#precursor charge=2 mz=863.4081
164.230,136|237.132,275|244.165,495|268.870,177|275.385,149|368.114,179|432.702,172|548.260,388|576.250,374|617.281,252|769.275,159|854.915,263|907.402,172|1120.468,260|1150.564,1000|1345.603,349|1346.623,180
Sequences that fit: {"VHDSHPTNMTPQHPK": "strong, 90%"}
Modified residues: none
Molecular formula: C73H112N24O23S
Calculated monoisotopic mass: 1724.8053 Da
Bond coverage: 5 of 14
Protein match: Protein hinderin (KIAA1328, Q86T90)
Organism: Homo sapiens
Observed mass: 1724.802 Da
Residues whose order the peaks leave open: V1-H2, D3-H5, P6-T10, P11-Q12, P14-K15
Labelled peaks:
| m/z | ion |
|---|---|
| 237.132 | b(2) |
| 244.165 | y(2) |
| 576.250 | b(5) |
| 1120.468 | b(10) |
| 1150.564 | y(10) |
| 1345.603 | b(12) |

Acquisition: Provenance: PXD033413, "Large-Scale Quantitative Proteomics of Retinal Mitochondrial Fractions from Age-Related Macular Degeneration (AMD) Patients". Species: Homo sapiens. Conditions of this sample: material: retinal pigment epithelium, organelle-enriched fraction; clinical group: early AMD (Minnesota Grading System stage 2). Proteolysis: trypsin. Mass spectrometer used: Orbitrap Fusion Lumos.